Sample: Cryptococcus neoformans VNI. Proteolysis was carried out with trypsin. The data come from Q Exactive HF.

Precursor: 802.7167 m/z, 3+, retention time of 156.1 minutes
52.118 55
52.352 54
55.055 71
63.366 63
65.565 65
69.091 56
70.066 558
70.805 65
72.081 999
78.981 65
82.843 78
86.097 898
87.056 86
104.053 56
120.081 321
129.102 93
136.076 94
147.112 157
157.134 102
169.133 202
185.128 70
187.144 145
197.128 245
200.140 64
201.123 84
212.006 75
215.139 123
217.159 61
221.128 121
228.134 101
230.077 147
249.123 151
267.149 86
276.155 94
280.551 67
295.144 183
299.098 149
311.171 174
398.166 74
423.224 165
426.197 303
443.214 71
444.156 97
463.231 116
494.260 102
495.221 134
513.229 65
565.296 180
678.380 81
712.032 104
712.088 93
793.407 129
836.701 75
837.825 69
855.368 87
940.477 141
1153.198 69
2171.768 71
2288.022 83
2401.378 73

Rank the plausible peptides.
FFVDC[Carbamidomethyl]SVPVNDSVFDLAAFEK, probability 99%

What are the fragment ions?
- immonium P, 70.066
- immonium V, 72.081
- immonium L/I, 86.097
- immonium N, 87.056
- immonium F, 120.081
- y1-H2O+, 129.102
- y1+, 147.112
- int. LA-CO, 157.134
- int. VP-CO, 169.133
- int. LA, 185.128
- int. VP, 197.128
- int. ND, 230.077
- a2+, 267.149
- y2+, 276.155
- b2+, 295.144
- int. PVN, 311.171
- y3+, 423.224
- int. PVND, 426.197
- y4+, 494.260
- int. PVNDS, 513.229
- y5+, 565.296
- y6+, 678.380
- y7+, 793.407
- b7+, 855.368
- y8+, 940.477